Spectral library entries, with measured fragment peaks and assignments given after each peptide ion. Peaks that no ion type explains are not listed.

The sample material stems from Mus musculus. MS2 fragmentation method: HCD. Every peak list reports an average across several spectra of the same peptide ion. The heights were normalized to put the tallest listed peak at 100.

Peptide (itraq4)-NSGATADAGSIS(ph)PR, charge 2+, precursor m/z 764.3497
145.109[15] (whole tag)
175.119[12] (y1+)
231.157[4] (a1+)
255.145[2] (y2-NH3+)
259.152[17] (b1+)
272.172[48] (y2+)
341.193[2] (y3-H3PO4+)
346.184[3] (b2+)
403.206[8] (b3+)
446.248[7] (a4+)
454.279[2] (y4-H3PO4+)
474.243[18] (b4+)
557.284[5] (b5-H2O+)
575.291[5] (b5+)
598.333[5] (y6-H3PO4+)
628.316[3] (b6-H2O+)
646.331[5] (b6+)
669.369[28] (y7-H3PO4+)
715.362[100] (prec-H3PO4++)
761.354[18] (b7+)
767.353[3] (y7+)
784.394[8] (y8-H3PO4+)
832.390[5] (b8+)
855.433[10] (y9-H3PO4+)
889.415[4] (b9+)
956.479[13] (y10-H3PO4+)
976.440[3] (b10+)
1027.519[4] (y11-H3PO4+)
1084.539[7] (y12-H3PO4+)
1158.558[7] (b12-H3PO4+)
1171.572[15] (y13-H3PO4+)
Assignment confidence: firm

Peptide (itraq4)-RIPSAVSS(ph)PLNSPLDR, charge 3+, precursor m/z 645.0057
175.119[65] (y1+)
335.211[46] (b5++)
384.747[24] (b6++)
462.768[19] (b8-H3PO4++)
500.280[53] (y4+)
587.314[83] (y5+)
669.415[89] (b5+)
684.332[12] (y6-NH3+)
701.354[100] (y6+)
740.489[51] (a6+)
768.488[86] (b6+)
814.429[15] (y7+)
911.484[16] (y8+)
924.528[13] (b8-H3PO4+)
Assignment confidence: good
Other possibilities: (itraq4)-RIPSAVS(ph)SPLNSPLDR (speculative)

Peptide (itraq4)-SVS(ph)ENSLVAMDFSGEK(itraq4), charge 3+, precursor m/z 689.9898
102.056[8] (E immonium)
104.053[23] (M immonium)
120.081[54] (F immonium)
145.109[29] (whole tag)
171.113[9] (internal VA)
175.090[16] (internal AM-CO)
203.085[16] (internal AM)
235.109[13] (internal FS)
247.075[13] (internal MD)
291.216[100] (y1+)
318.112[24] (internal AMD)
331.212[8] (b2+)
400.231[11] (b3-H3PO4+)
420.261[17] (y2+)
477.281[85] (y3+)
529.276[15] (b4-H3PO4+)
564.312[89] (y4+)
643.316[21] (b5-H3PO4+)
711.382[55] (y5+)
712.352[35] (y12-H2O++)
730.348[26] (b6-H3PO4+)
741.288[15] (b5+)
808.398[10] (y6-H2O+)
810.317[64] (b6-H2O+)
826.414[66] (y6+)
843.433[23] (b7-H3PO4+)
923.401[58] (b7-H2O+)
941.417[8] (b7+)
942.511[27] (b8-H3PO4+)
943.528[11] (b8-H3PO4+ 13C)
957.447[28] (y7+)
1013.545[15] (b9-H3PO4+)
1028.486[27] (y8+)
1040.478[18] (b8+)
1127.553[9] (y9+)
Assignment confidence: firm

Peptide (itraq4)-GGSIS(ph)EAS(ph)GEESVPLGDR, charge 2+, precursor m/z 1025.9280
102.055[6] (E immonium)
145.108[6] (whole tag)
174.135[5] (a1+)
175.119[40] (y1+)
202.129[8] (b1+)
241.083[4] (internal EE-H2O)
259.094[4] (internal EE)
259.151[6] (b2+)
318.188[7] (a3+)
328.172[15] (b3-H2O+)
346.184[27] (b3+)
347.170[9] (y3+)
431.272[13] (a4+)
441.257[15] (b4-H2O+)
459.267[23] (b4+)
528.289[23] (b5-H3PO4+)
539.295[6] (y5-H2O+)
540.280[11] (y5-NH3+)
557.305[100] (y5+)
656.374[9] (y6+)
657.332[25] (b6-H3PO4+)
728.369[13] (b7-H3PO4+)
743.404[18] (y7+)
854.425[6] (y8-H2O+)
872.444[12] (y8+)
976.940[20] (prec-H3PO4++)
1001.482[5] (y9+)
1058.512[20] (y10+)
1127.539[16] (y11-H3PO4+)
1128.527[6] (y11-H3PO4+ 13C)
1198.570[21] (y12-H3PO4+)
1199.558[15] (y12-H3PO4+ 13C)
1327.617[5] (y13-H3PO4+)
Assignment confidence: good

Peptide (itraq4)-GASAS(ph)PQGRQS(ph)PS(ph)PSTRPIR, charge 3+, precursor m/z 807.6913
112.087[13] (R-NH3 immonium)
145.109[12] (whole tag)
174.137[14] (a1+)
175.119[26] (y1+)
202.131[21] (b1+)
245.174[15] (a2+)
273.168[16] (b2+)
342.190[17] (b3-H2O+)
360.200[23] (b3+)
385.257[20] (y3+)
404.743[11] (y7-H2O++)
413.225[12] (b4-H2O+)
413.749[35] (y7++)
431.236[13] (b4+)
469.751[11] (b9-H3PO4++)
496.785[22] (y9-H3PO4++)
500.259[100] (b5-H3PO4+)
617.277[10] (b11-H3PO4++)
722.366[16] (y12-H3PO4++)
775.033[26] (prec-H3PO4+++)
826.496[9] (y7+)
863.432[24] (y15-H3PO4++)
Assignment confidence: firm